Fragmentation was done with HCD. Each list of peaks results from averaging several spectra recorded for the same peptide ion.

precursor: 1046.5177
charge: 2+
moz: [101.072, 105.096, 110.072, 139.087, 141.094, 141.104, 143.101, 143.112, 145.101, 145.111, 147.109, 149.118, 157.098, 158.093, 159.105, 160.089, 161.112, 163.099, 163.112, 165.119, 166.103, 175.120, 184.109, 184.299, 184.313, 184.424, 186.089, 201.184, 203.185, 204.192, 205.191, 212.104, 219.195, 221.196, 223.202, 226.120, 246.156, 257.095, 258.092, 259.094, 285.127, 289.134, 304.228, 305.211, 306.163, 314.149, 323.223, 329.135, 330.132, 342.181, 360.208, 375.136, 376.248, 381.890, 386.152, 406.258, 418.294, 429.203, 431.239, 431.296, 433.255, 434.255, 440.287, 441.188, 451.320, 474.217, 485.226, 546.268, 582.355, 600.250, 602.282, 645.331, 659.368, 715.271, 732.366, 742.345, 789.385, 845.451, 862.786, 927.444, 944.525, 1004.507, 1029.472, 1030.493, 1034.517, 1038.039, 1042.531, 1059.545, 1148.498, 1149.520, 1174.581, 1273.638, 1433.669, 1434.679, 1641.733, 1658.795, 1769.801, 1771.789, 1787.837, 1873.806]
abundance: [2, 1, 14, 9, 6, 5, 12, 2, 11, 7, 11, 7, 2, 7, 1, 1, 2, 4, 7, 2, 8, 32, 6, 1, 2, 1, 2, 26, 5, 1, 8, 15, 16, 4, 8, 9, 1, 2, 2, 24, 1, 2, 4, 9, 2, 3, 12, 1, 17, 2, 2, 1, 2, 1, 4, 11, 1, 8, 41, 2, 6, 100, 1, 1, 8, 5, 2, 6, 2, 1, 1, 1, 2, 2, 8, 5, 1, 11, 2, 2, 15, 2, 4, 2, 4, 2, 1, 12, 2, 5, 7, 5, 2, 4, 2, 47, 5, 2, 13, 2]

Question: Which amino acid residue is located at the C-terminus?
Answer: Arginine (R)

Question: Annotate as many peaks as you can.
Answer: 175.12 (y1+) | 246.16 (y2+) | 360.21 (y3+) | 431.24 (y4+) | 546.27 (y5+) | 645.33 (y6+) | 732.37 (y7+) | 845.45 (y8+) | 944.53 (y9+) | 1059.55 (y10+) | 1174.58 (y11+) | 1273.64 (y12+) | 1433.67 (y13+) | 1658.80 (y15+) | 434.26 (b1+) | 659.37 (b3+) | 1148.50 (b7+) | 158.09 (y1-NH3+) | 1042.53 (y10-NH3+) | 1641.73 (y15-NH3+) | 406.26 (a1+) | 186.09 (int(AN)) | 226.12 (int(PQ)) | 330.13 (int(VDD)) | 375.14 (int(C(+57.02)VD)) | 386.15 (int(PQC(+57.02))) | 429.20 (int(VDDV)) | 485.23 (int(PQC(+57.02)V)) | 600.25 (int(PQC(+57.02)VD)) | 715.27 (int(PQC(+57.02)VDD)) | 101.07 (Imm-Q) | 305.21 (whole tag)

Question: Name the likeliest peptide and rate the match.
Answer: (+304.21)-EPQC(+57.02)VDDVLSVDANAR [99%]

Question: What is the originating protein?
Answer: 1-deoxy-D-xylulose 5-phosphate reductoisomerase (dxr, P45568), residues 371 to 386.

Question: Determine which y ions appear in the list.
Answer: y1, y2, y3, y4, y5, y6, y7, y8, y9, y10, y11, y12, y13 and y15.

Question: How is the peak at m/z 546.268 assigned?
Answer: mz=546.268; ion=y5+; description=the last 5 residues (DANAR), charge 1+

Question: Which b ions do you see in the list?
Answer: b1, b3 and b7.